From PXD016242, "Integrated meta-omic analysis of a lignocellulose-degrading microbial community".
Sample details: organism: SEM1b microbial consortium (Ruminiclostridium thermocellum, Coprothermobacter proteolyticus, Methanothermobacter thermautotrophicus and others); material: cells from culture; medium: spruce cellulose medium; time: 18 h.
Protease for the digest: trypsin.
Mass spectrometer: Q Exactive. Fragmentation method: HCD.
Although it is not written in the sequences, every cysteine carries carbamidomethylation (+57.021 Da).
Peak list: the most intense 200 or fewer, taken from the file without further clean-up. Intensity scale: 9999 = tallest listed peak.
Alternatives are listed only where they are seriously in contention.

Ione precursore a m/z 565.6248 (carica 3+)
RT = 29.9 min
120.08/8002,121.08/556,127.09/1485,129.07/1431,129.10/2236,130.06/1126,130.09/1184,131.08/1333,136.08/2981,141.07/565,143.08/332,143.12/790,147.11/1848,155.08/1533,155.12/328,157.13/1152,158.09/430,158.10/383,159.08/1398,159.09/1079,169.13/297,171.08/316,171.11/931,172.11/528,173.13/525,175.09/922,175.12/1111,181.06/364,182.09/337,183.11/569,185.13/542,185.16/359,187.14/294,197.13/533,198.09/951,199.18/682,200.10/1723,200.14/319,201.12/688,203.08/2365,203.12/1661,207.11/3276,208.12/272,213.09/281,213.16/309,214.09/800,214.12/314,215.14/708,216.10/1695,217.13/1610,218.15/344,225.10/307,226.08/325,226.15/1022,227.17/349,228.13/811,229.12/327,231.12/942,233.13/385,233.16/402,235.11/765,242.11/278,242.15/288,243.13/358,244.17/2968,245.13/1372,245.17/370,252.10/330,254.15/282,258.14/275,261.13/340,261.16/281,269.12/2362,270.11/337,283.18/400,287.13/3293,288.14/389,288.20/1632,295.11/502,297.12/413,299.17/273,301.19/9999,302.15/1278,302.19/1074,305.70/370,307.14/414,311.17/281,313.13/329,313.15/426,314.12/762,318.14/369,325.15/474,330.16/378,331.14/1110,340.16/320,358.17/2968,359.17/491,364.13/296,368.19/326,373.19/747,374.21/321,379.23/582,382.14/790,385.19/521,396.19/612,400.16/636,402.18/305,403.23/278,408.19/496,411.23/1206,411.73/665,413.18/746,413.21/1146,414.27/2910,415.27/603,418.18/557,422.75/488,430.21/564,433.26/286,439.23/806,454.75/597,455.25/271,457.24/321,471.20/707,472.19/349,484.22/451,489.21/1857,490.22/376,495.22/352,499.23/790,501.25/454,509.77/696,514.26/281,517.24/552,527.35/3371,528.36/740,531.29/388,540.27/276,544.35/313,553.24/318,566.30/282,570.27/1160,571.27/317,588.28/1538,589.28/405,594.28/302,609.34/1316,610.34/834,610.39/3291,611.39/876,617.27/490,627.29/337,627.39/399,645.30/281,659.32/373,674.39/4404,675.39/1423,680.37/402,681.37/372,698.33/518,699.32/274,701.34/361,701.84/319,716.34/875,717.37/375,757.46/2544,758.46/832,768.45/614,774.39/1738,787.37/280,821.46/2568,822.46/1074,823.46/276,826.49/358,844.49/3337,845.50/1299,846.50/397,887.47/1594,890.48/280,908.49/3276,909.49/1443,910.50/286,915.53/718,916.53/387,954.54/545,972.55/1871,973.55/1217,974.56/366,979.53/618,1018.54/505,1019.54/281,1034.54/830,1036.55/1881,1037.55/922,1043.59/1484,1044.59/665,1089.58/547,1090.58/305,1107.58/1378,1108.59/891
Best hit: ASQAMVAGASFM(ox)LLGPK
Reliability: 0.99
PTMs: oxidation on M12
Intensity explained: 73%
Bond coverage: 15 of 16
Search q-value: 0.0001
Source protein: CobW/HypB/UreG nucleotide-binding domain-containing protein (COPRO5265_1089, B5Y9F3)
Residues: 95-111
Protein's organism: Coprothermobacter proteolyticus
Measured neutral mass: 1693.853 Da
Explained peaks:
- imm. F, 120.08
- imm. F isotope, 121.08
- int GP-CO, 127.09
- int AG, 129.07
- y1-H2O, 129.10
- y1-NH3, 130.09
- a2, 131.08
- b2-H2O, 141.07
- int VA-CO, 143.12
- y1, 147.11
- int GP, 155.08
- b2, 159.08
- int VA, 171.11
- int QA-CO, 172.11
- int AM-CO, 175.09
- int SQ-H2O, 198.09
- int LL-CO, 199.18
- int QA, 200.10
- int AM, 203.08
- int MV-CO, 203.12
- int SF-CO, 207.11
- int SF-CO isotope, 208.12
- int SQ, 216.10
- y2-H2O, 226.15
- int LL, 227.17
- int VAG, 228.13
- int MV, 231.12
- int M(ox)L-CO, 233.13
- int SF, 235.11
- y2, 244.17
- y2 isotope, 245.17
- int M(ox)L, 261.13
- b3-H2O, 269.12
- b3-NH3, 270.11
- y3-H2O, 283.18
- b3, 287.13
- b3 isotope, 288.14
- int FM(ox), 295.11
- int VAGA, 299.17
- y3, 301.19
- int AMV, 302.15
- y3 isotope, 302.19
- int QAM, 331.14
- b4-H2O, 340.16
- b4, 358.17
- int MVAG, 359.17
- int SFM(ox)-H2O, 364.13
- int AMVA, 373.19
- int M(ox)LL, 374.21
- y7-CH4SO++, 379.23
- int SFM(ox), 382.14
- int FM(ox)L, 408.19
- y7++, 411.23
- y7++ isotope, 411.73
- y4, 414.27
- y4 isotope, 415.27
- int SQAM, 418.18
- y8-CH4SO++, 422.75
- int QAMV, 430.21
- y8++, 454.75
- y8++ isotope, 455.25
- b5-H2O, 471.20
- b5-NH3, 472.19
- b5, 489.21
- b5 isotope, 490.22
- int SFM(ox)L, 495.22
- y10-H2O++, 509.77
- y5, 527.35
- y5 isotope, 528.36
- b6-H2O, 570.27
- b6, 588.28
- b6 isotope, 589.28
- y6-CH4SO, 610.39
- y6-CH4SO isotope, 611.39
- b7, 659.32
- y6, 674.39
- y6 isotope, 675.39
- b8-H2O, 698.33
- b8-H2O isotope, 699.32
- b8, 716.34
- y7-CH4SO, 757.46
- y7-CH4SO isotope, 758.46
- b9, 787.37
- y7, 821.46
- y7 isotope, 822.46
- y7 2nd isotope, 823.46
- y8-CH4SO, 844.49
- y8-CH4SO isotope, 845.50
- y8-CH4SO 2nd isotope, 846.50
- y8-H2O, 890.48
- y8, 908.49
- y8 isotope, 909.49
- y8 2nd isotope, 910.50
- y9-CH4SO, 915.53
- y9-CH4SO isotope, 916.53
- y10-CH4SO, 972.55
- y10-CH4SO isotope, 973.55
- y10-CH4SO 2nd isotope, 974.56
- y9, 979.53
- y10-H2O, 1018.54
- y10-H2O isotope, 1019.54
- y10, 1036.55
- y10 isotope, 1037.55
- y11-CH4SO, 1043.59
- y11-CH4SO isotope, 1044.59
- y11-H2O, 1089.58
- y11-H2O isotope, 1090.58
- y11, 1107.58
- y11 isotope, 1108.59